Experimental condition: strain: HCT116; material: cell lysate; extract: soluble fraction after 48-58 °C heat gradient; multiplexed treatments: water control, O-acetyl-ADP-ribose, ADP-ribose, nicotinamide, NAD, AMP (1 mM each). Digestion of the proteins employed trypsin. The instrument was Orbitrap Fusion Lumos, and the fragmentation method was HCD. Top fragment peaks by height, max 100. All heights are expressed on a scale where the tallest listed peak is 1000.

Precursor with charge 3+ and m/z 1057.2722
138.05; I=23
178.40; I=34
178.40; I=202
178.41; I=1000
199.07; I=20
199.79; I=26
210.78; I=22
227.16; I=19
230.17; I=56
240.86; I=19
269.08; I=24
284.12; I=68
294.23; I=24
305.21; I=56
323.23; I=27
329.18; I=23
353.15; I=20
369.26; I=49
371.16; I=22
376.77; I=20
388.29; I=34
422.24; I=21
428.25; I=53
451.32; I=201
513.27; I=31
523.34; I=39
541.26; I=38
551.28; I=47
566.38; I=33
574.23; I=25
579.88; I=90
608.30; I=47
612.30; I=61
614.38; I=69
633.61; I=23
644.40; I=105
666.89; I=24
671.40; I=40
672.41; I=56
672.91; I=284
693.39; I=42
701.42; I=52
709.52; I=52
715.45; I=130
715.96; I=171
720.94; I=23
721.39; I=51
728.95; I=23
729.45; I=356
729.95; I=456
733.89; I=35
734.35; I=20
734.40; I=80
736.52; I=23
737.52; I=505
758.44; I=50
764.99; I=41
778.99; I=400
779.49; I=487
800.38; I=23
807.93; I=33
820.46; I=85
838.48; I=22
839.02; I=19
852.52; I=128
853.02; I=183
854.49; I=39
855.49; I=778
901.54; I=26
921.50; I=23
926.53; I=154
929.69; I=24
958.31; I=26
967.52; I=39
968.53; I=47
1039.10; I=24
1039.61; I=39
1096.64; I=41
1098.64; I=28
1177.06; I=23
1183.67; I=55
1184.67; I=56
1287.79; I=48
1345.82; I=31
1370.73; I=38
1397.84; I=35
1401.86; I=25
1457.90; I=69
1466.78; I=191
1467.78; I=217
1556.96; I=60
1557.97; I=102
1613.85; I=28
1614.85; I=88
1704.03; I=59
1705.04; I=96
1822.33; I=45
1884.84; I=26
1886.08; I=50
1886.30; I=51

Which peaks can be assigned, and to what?
451.32 y1 +K[TMTpro] | 614.38 y2 +Y | 701.42 y3 +S | 758.44 y4 +G | 855.49 y5 +P | 428.25 y5^2+ | 926.53 y6 +A | 1039.61 y7 +L | 1096.64 y8 +G | 1183.67 y9 +S | 1466.78 y12 +PGE | 733.89 y12^2+ | 1613.85 y13 +F | 737.52 b1 +[TMTpro]-K[TMTpro] | 369.26 b1^2+ | 523.34 b4^2+ +PPN | 579.88 b5^2+ +L | 1287.79 b6 +E | 644.40 b6^2+ | 672.91 b7^2+ +G | 1457.90 b8 +I | 729.45 b8^2+ | 1556.96 b9 +V | 778.99 b9^2+ | 1704.03 b10 +F | 852.52 b10^2+ | 720.94 b8-17^2+ | 709.52 a1 | 284.12 internal-PGE | 329.18 internal-SGLA | 371.16 internal-PGES | 422.24 internal-PPNL | 541.26 internal-PGESGL | 551.28 internal-PPNLE | 608.30 internal-PPNLEG | 305.21 whole tag | 729.95 b8^2+ isotope | 779.49 b9^2+ isotope | 853.02 b10^2+ isotope | 1184.67 y9 isotope | 1467.78 y12 isotope | 1557.97 b9 isotope | 1705.04 b10 isotope

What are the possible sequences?
[TMTpro]-K[TMTpro]PPNLEGIVFPGESGLAPGSYK[TMTpro]
Certainty: firm, 99%

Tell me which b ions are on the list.
b1, b4, b5, b6, b7, b8, b9 and b10.

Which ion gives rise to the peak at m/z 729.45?
The ion b8^2+ gives the peak at m/z 729.45; it corresponds to the first 8 residues (KPPNLEGI), charge 2+.

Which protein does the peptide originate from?
RING finger protein unkempt homolog (UNK, Q9C0B0), residues 392 to 413.

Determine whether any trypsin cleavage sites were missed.
Zero.